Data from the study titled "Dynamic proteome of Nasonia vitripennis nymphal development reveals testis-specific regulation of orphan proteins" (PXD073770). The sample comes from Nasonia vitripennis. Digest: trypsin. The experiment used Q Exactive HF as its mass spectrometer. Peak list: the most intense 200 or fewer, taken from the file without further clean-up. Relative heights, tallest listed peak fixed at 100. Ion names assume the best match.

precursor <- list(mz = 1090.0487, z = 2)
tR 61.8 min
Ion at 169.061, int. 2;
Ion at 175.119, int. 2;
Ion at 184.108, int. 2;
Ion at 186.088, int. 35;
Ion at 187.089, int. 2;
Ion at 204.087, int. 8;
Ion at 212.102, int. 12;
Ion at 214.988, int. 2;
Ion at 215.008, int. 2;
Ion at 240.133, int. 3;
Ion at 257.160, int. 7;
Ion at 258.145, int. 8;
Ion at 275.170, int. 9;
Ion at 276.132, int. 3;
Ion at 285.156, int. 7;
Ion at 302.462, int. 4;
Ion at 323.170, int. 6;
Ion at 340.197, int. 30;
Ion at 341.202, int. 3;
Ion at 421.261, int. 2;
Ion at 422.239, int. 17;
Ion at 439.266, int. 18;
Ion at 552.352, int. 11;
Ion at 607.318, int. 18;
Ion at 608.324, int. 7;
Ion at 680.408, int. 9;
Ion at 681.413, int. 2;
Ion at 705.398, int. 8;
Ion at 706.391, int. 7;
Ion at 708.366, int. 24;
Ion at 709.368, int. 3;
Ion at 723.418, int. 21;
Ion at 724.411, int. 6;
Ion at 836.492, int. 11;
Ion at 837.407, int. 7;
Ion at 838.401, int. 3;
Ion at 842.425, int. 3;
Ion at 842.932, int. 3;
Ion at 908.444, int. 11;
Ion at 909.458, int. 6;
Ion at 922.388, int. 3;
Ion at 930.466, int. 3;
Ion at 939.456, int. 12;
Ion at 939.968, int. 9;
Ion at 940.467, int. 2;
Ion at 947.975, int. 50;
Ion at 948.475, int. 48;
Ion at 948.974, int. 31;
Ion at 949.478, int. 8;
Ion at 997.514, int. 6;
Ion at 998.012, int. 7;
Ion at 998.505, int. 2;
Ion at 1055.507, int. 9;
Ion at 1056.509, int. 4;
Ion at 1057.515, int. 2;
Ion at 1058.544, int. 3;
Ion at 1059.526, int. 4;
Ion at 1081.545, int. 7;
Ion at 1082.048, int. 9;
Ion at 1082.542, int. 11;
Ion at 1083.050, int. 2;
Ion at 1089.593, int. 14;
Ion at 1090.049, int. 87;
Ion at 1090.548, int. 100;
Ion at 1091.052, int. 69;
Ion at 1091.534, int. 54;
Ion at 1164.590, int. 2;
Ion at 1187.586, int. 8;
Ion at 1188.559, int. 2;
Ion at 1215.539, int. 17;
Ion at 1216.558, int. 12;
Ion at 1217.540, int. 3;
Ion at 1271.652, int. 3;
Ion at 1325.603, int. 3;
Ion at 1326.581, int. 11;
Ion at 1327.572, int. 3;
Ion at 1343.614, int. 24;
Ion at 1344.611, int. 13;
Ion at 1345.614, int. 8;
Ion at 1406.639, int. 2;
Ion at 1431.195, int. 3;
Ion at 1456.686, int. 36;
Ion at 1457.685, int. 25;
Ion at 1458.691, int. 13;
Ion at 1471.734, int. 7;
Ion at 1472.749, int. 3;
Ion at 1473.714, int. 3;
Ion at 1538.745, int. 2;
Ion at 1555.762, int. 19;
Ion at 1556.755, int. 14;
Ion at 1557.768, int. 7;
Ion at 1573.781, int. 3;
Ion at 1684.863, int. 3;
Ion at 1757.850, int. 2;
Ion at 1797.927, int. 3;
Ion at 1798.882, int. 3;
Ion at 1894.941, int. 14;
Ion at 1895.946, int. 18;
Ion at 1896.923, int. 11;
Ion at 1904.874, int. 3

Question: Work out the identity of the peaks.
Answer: y(2) +QK = 275.170, y(3) +F = 422.239, y(5) +GQ = 607.318, y(6) +T = 708.366, y(7) +E = 837.407, y(8) +A = 908.444, y(9) +F = 1055.507, y(10) +C[Carbamidomethyl] = 1215.539, y(11) +Q = 1343.614, y(12) +I = 1456.686, y(13) +V = 1555.762, y(14)²⁺ +K = 842.425, y(16) +PN = 1894.941, y(16)²⁺ = 947.975, y(17)²⁺ +V = 997.514, b(2) +AN = 186.088, b(3) +V = 285.156, b(7) = 723.418, b(8) +I = 836.492, b(11) +QC[Carbamidomethyl]F = 1271.652, b(13) +AE = 1471.734, b(16) +TGQ = 1757.850, y(2)-NH3 = 258.145, y(11)-H2O = 1325.603, y(11)-NH3 = 1326.581, y(13)-NH3 = 1538.745, y(16)-NH3²⁺ = 939.456, b(2)-NH3 = 169.061, b(7)-H2O = 705.398, b(7)-NH3 = 706.391, a(3) = 257.160, parent-NH3²⁺ = 1081.545, parent²⁺ = 1090.049, PN-CO internal = 184.108, PN internal = 212.102, QF internal = 276.132, PNK internal = 340.197, VPNK internal = 439.266, PNKVI internal = 552.352, PNKVIQ internal = 680.408, b(2) isotope = 187.089, PNK internal isotope = 341.202, y(5) isotope = 608.324, PNKVIQ internal isotope = 681.413, y(6) isotope = 709.368, y(14)²⁺ isotope = 842.932, y(16)²⁺ isotope = 948.475, y(16)²⁺ 2nd isotope = 948.974, y(16)²⁺ 3rd isotope = 949.478, y(17)²⁺ isotope = 998.012, y(17)²⁺ 2nd isotope = 998.505, y(9) isotope = 1056.509, y(9) 2nd isotope = 1057.515, parent-NH3²⁺ isotope = 1082.048, parent-NH3²⁺ 2nd isotope = 1082.542, parent-NH3²⁺ 3rd isotope = 1083.050, parent²⁺ isotope = 1090.548, parent²⁺ 2nd isotope = 1091.052, y(11) isotope = 1344.611, y(11) 2nd isotope = 1345.614, y(12) isotope = 1457.685, y(12) 2nd isotope = 1458.691, b(13) isotope = 1472.749, y(13) isotope = 1556.755, y(13) 2nd isotope = 1557.768, y(16) isotope = 1895.946

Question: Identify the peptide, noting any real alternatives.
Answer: ANVPNKVIQC[Carbamidomethyl]FAETGQFQK, almost certain